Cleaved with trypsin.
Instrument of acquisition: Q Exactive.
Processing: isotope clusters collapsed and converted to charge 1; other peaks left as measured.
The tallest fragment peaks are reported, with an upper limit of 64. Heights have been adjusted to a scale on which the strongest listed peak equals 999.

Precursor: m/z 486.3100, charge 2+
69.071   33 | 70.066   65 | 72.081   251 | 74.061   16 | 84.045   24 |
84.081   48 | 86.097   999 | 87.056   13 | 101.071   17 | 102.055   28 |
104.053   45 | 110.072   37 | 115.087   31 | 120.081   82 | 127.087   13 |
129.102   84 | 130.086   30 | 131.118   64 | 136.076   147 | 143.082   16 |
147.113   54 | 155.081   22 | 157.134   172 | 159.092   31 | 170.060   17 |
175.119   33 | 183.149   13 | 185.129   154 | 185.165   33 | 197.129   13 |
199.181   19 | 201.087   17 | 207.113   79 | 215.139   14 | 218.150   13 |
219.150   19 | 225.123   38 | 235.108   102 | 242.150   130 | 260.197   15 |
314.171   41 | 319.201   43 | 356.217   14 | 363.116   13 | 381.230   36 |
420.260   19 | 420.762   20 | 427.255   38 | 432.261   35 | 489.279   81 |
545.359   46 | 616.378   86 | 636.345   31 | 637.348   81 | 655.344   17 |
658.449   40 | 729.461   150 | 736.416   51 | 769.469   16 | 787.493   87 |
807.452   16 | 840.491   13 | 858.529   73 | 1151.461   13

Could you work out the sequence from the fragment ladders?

The 2+ precursor ion, m/z 486.3100, has neutral mass 970.605 Da.

Stepping through the y ions from the C-terminus, beginning from water plus a proton (19.018):
y1 147.113: +128.095 = K
y2 218.150: +71.037 = A
y3 319.201: +101.051 = T
y? 658.449: +339.248 = a stretch that the mass alone does not identify
y? 787.493: +129.044 = E
y? 858.529: +71.036 = A
Subtract the last y ion from the whole peptide (MH+): 113.08 = L/I

b-ion ladder, read starting at the N-terminus, from a single proton (1.007):
b2 185.129: +184.122 = perhaps A + L/I (order unknown)
b3 314.171: +129.042 = E
b4 427.255: +113.084 = L/I

Across the two ladders, b 427.255 to the complement of y 319.201: 226.16 = a gap consistent with L/I + L/I

That gives LAEL[226.16]TAK; these steps do not settle the rest. Any L could be I.

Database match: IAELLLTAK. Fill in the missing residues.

LL accounts for the 226.16 gap (calc. 226.168).
The whole peptide comes to 970.606 Da, against 970.605 measured.

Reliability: almost certain
Peak labels: imm T = 74.06, imm E-H2O = 84.05, imm K-NH3 = 84.08, imm L/I = 86.10, imm E = 102.06, y1-H2O = 129.10, y1-NH3 = 130.09, y1 = 147.11, a2 = 157.13, b2 = 185.13, int(LT-H2O) = 197.13, int(AE) = 201.09, int(LT) = 215.14, y2 = 218.15, b3 = 314.17, y3 = 319.20, int(ELL) = 356.22, y8-H2O^2+ = 420.76, b4 = 427.26, y6 = 658.45, y7 = 787.49, y8 = 858.53